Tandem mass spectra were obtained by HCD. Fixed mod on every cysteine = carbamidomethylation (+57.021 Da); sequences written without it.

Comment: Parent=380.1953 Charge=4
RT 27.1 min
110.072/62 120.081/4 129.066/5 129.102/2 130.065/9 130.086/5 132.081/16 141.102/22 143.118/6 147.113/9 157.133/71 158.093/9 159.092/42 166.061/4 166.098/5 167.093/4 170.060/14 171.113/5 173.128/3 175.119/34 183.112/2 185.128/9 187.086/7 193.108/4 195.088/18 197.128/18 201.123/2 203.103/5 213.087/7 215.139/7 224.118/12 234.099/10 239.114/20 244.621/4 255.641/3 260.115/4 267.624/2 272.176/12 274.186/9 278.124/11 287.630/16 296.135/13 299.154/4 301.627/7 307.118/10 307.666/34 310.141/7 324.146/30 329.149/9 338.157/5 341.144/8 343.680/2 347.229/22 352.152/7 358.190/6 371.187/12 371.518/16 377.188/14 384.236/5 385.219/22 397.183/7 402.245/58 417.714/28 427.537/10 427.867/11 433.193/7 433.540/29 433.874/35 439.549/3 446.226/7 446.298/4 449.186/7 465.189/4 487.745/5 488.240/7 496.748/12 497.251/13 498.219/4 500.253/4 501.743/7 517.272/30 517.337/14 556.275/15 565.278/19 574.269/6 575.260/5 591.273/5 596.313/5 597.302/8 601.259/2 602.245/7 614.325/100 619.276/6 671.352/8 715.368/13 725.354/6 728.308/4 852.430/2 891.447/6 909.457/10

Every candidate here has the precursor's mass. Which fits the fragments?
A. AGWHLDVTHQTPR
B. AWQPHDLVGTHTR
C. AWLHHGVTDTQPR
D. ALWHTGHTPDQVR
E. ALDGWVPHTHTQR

D - ALWHTGHTPDQVR.

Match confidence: almost certain
Peak identities: 110.072 -> immonium H; 157.133 -> a2; 158.093 -> y1-NH3; 159.092 -> immonium W; 167.093 -> GH-CO internal; 175.119 -> y1; 185.128 -> b2; 195.088 -> GH internal; 213.087 -> PD internal; 239.114 -> HT internal; 274.186 -> y2; 278.124 -> HTG-H2O internal; 296.135 -> HTG internal; 299.154 -> y5-NH3++; 307.666 -> y5++; 324.146 -> WH internal; 341.144 -> PDQ internal; 358.190 -> y6++; 384.236 -> y3-H2O; 385.219 -> y3-NH3; 397.183 -> TGHT internal; 402.245 -> y3; 417.714 -> y7-H2O++; 433.193 -> HTGH internal; 446.226 -> y8-H2O++; 496.748 -> y9-H2O++; 497.251 -> y9-H2O++ iso1; 517.272 -> y4; 565.278 -> y10-H2O++; 596.313 -> y5-H2O; 597.302 -> y5-NH3; 614.325 -> y5; 715.368 -> y6; 852.430 -> y7; 891.447 -> y8-H2O; 909.457 -> y8